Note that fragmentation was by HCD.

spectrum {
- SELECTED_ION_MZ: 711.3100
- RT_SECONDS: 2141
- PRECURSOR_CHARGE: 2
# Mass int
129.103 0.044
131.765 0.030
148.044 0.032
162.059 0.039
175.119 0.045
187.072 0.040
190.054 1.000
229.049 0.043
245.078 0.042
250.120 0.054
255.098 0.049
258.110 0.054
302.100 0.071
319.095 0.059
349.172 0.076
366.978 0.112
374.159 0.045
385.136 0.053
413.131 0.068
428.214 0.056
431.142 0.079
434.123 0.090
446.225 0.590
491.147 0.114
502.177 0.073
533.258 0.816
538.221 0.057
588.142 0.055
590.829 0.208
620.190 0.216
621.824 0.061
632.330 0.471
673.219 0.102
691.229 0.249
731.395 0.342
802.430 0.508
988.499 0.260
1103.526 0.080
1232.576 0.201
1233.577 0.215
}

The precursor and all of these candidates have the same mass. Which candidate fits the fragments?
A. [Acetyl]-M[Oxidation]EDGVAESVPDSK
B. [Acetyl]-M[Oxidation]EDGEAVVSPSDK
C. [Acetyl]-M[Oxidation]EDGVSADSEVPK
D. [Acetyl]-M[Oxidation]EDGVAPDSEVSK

B, which is [Acetyl]-M[Oxidation]EDGEAVVSPSDK.

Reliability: 99%
Peak assignments: y3 = 349.17; y4 = 446.23; y5 = 533.26; y6 = 632.33; y7 = 731.40; y8 = 802.43; y10 = 988.50; y11 = 1103.53; y12 = 1232.58; b1 = 190.05; b2 = 319.10; b3 = 434.12; b4 = 491.15; b5 = 620.19; b6 = 691.23; y1-H2O = 129.10; y4-H2O = 428.21; b2-CH4SO = 255.10; b6-H2O = 673.22; a1 = 162.06; GE internal = 187.07; ED internal = 245.08; GEA internal = 258.11; EDG internal = 302.10; EDGE internal = 431.14; y12 M+1 = 1233.58